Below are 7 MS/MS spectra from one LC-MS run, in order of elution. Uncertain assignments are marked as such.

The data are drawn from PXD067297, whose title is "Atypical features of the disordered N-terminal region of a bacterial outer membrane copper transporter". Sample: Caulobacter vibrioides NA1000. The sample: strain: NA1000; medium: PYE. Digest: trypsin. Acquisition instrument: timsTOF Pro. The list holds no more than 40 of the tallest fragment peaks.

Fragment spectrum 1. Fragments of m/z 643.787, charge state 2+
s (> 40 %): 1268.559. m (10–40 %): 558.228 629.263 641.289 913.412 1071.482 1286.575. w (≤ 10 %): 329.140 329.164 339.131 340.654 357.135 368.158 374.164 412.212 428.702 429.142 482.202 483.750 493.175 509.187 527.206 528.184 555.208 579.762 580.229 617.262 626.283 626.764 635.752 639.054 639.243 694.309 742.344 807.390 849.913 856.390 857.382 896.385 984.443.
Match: QSSAGNLANDN(-nh3)GR
Posterior probability: 60%
Other contenders: QSSAGNLAN(-nh3)DNGR (confidence 15%)
Annotation for the first candidate: 357.135 -> b4-17; 374.164 -> b4; 428.702 -> y8^2; 558.228 -> y5; 579.762 -> y12^2; 629.263 -> y6; 641.289 -> b7-17; 742.344 -> y7; 856.390 -> y8; 896.385 -> y9-17; 913.412 -> y9; 984.443 -> y10; 1071.482 -> y11; 1286.575 -> parent

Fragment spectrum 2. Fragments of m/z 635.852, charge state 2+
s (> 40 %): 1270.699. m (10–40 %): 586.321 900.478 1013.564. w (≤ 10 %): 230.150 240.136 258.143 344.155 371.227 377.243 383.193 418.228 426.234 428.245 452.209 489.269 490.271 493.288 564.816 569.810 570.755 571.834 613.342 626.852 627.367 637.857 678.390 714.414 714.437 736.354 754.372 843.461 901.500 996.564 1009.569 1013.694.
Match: (cam)-SLIGEKPAPSSK
Posterior probability: 70%
Annotation: 230.150 -> a2; 240.136 -> b2-18; 258.143 -> b2; 371.227 -> b3; 418.228 -> y4; 426.234 -> internal EKPA; 428.245 -> b4; 489.269 -> y5; 586.321 -> y6; 626.852 -> parent-18^2; 714.414 -> y7; 843.461 -> y8; 900.478 -> y9; 1013.564 -> y10; 1270.699 -> parent

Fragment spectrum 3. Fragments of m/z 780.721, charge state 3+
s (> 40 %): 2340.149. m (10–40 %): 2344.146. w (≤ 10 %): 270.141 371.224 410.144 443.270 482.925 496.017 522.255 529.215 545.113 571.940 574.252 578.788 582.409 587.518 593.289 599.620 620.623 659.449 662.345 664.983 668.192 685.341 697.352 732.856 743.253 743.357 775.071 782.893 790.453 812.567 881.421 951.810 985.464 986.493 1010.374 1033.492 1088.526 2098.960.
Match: LKEAGYDVAHAPDGEAGLAEAQK
Posterior probability: 90%
Theoretical neutral mass: 2339.1394 Da
Intensity explained: 58%
Protein: Two-component response regulator (CCNA_02845, A0A0H3CD88)
Species: Caulobacter vibrioides
Specificity: one end was not made by the enzyme
Annotation: 371.224 -> b3; 593.289 -> y12^2; 662.345 -> b6; 732.856 -> y15^2; 985.464 -> y20^2; 1033.492 -> b21^2; 1088.526 -> y11; 2098.960 -> y21; 2340.149 -> parent

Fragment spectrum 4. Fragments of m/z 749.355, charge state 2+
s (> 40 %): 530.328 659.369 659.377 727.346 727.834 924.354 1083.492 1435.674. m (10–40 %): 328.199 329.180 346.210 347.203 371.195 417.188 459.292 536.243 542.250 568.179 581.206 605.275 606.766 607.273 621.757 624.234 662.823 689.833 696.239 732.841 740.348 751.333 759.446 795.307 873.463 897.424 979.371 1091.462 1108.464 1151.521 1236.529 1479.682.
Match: TALEGEDVEAIQAK and an aluminium ion in place of three protons (+23.958 Da), position not fixed by the fragments
Posterior probability: 90%
Protein: Chaperone protein DnaK (dnaK, P20442)
Species: Caulobacter vibrioides
Annotation: 328.199 -> y3-18; 329.180 -> y3-17; 346.210 -> y3; 371.195 -> internal ALEG; 459.292 -> y4; 530.328 -> y5; 542.250 -> y10^2; 606.766 -> y11^2; 607.273 -> y11^2 M+1; 659.369 -> y6; 689.833 -> y13-18^2; 740.348 -> parent-18^2; 873.463 -> y8; 1083.492 -> y10

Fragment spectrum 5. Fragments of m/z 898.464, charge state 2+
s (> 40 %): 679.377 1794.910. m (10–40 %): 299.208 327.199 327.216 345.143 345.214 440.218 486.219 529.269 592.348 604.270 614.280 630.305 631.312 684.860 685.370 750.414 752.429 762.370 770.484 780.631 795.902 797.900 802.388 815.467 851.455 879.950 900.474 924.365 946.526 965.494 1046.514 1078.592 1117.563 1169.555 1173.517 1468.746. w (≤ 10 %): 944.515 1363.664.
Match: ALAASDTSLNTASFNALK selected as M+1
Posterior probability: 99%
Theoretical neutral mass: 1793.9159 Da
Intensity explained: 40%
Annotation: 299.208 -> a4; 327.199 -> b4; 345.143 -> internal AASD; 529.269 -> b6; 592.348 -> y5; 630.305 -> b7; 631.312 -> b7 M+1; 679.377 -> y6; 750.414 -> y7; 851.455 -> y8; 965.494 -> y9; 1078.592 -> y10; 1363.664 -> y13-18; 1468.746 -> y14

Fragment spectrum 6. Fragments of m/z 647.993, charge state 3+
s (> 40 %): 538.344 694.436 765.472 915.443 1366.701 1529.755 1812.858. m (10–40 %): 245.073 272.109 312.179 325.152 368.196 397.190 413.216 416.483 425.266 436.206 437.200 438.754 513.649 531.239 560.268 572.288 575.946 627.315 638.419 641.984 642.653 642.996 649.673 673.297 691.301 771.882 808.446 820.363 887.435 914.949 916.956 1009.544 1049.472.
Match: IGGNAYDELDEAGVLLHR
Posterior probability: 99%
Theoretical neutral mass: 1940.9592 Da
Intensity explained: 60%
Protein: UDP-galactopyranose mutase (CCNA_00465, A0A0H3C4Q9)
Species: Caulobacter vibrioides
Specificity: one end was not made by the enzyme
Annotation: 312.179 -> y2; 325.152 -> b4-17; 413.216 -> b5; 425.266 -> y3; 438.754 -> y8-18^2; 538.344 -> y4; 572.288 -> y15^3; 641.984 -> parent-18^3; 673.297 -> b7-18; 691.301 -> b7; 694.436 -> y6; 765.472 -> y7; 820.363 -> b8; 914.949 -> y17^2; 1009.544 -> y9; 1366.701 -> y12; 1529.755 -> y13

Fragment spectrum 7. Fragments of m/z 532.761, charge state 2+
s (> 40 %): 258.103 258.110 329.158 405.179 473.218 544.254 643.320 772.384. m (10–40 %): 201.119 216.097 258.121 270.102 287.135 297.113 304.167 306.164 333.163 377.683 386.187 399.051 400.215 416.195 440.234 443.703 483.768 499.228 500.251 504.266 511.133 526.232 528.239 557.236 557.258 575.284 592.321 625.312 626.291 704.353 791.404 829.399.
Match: NTAWAVFGQA
Posterior probability: 98%
Theoretical neutral mass: 1063.5087 Da
Intensity explained: 50%
Protein: TonB-dependent receptor (CCNA_02048, A0A0H3C9P0)
Species: Caulobacter vibrioides
Specificity: one end was not made by the enzyme
Annotation: 216.097 -> b2; 258.110 -> y3-17; 287.135 -> b3; 304.167 -> internal VFG; 329.158 -> internal AWA; 405.179 -> y4-17; 473.218 -> b4; 526.232 -> b5-18; 544.254 -> b5; 575.284 -> y6-17; 625.312 -> b6-18; 626.291 -> b6-17; 643.320 -> b6; 772.384 -> b7-18; 829.399 -> b8-18